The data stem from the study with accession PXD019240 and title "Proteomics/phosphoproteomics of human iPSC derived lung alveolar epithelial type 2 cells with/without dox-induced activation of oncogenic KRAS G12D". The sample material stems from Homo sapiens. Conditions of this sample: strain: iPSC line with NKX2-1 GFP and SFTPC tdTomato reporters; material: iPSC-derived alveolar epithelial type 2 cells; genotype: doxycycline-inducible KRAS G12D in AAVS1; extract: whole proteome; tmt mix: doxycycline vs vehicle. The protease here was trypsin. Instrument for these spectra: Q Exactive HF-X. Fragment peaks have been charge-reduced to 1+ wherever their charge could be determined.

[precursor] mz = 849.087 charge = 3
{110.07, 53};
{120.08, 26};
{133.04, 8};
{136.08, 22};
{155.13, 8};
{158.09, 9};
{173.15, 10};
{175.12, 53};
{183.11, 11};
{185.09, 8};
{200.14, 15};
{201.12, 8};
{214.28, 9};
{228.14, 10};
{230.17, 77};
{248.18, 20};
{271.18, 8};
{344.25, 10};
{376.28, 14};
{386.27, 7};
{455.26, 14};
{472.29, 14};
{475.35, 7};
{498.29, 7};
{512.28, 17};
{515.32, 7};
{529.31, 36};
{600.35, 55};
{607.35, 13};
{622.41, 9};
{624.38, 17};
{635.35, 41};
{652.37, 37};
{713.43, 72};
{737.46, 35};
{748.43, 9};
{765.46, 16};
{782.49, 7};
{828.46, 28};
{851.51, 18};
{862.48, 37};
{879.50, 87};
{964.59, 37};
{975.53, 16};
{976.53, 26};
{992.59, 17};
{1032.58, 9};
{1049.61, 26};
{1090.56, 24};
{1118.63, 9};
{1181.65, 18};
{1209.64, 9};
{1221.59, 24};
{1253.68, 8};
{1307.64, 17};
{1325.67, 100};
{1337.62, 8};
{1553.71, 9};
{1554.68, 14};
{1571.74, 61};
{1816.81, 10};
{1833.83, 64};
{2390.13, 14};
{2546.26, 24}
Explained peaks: 175.12: y1, 472.29: y4, 529.31: y5, 600.35: y6, 713.43: y7, 828.46: y8, 975.53: y9, 1090.56: y10, 1221.59: y11, 386.27: b1, 515.32: b2, 652.37: b3, 765.46: b4, 879.50: b5, 992.59: b6, 1049.61: b7, 1209.64: b8, 158.09: y1-NH3, 271.18: y2-NH3, 455.26: y4-NH3, 228.14: y4-NH3(2+), 512.28: y5-NH3, 498.29: b2-NH3, 635.35: b3-NH3, 748.43: b4-NH3, 862.48: b5-NH3, 1032.58: b7-NH3, 1307.64: b9-NH3, 1553.71: b11-NH3, 624.38: a3, 737.46: a4, 851.51: a5, 964.59: a6, 1181.65: a8, 183.11: internal SI-H2O, 185.09: internal PS, 201.12: internal SI, 110.07: immonium H, 120.08: immonium F, 133.04: immonium C(cam), 230.17: cleaved tag
Rank 1: [+229.1629]-REHINLGC[+57.0215]DMDFDIAGPSIR
Estimated confidence: 99%
Could also be: none found
Elemental formula: C105[13C]4H174N31[15N]O34S2
Intensity explained: 68%
Bond coverage: 17 of 19
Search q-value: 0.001
Species: Homo sapiens
Precursor neutral mass: 2544.239 Da